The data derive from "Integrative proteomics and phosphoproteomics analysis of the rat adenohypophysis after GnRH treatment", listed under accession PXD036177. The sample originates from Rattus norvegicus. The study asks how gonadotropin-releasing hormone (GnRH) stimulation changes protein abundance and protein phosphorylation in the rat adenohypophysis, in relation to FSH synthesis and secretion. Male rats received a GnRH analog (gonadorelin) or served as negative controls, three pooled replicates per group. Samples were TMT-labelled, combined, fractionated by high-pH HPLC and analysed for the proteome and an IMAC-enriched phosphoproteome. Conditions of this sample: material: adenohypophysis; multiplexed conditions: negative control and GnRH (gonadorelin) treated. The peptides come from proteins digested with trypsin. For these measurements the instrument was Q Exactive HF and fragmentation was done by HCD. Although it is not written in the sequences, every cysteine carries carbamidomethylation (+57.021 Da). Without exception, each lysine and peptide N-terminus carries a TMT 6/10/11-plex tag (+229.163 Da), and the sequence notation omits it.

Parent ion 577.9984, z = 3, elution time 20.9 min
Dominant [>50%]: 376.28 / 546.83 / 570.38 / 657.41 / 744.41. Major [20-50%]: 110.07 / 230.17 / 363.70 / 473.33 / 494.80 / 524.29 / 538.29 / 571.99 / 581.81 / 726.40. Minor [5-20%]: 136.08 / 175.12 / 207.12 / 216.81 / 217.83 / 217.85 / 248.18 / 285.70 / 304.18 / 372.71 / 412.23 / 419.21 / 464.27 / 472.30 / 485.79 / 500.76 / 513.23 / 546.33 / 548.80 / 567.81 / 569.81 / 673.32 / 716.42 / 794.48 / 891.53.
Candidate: LEGQSPPHSPPK
Match confidence: almost certain
Alternatives: none close
Mods: only the fixed ones; Molecular formula: C72[13C]8H128N18[15N]2O22; Theoretical neutral mass: 1730.9721 Da; Intensity explained: 65%; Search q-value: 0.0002; Precursor neutral mass: 1730.973 Da; Order taken from the database: L1-E2, G3-S5
Fragment ions:
* 376.28 = y1
* 473.33 = y2
* 570.38 = y3
* 285.70 = y3^2
* 657.41 = y4
* 794.48 = y5
* 891.53 = y6
* 494.80 = y7^2
* 472.30 = b2
* 744.41 = b5
* 538.29 = b8^2
* 581.81 = b9^2
* 485.79 = y7-H2O^2
* 726.40 = b5-H2O
* 716.42 = a5
* 571.99 = p-H2O^3
* 419.21 = int. SPPH
* 110.07 = imm(H)
* 230.17 = intact tag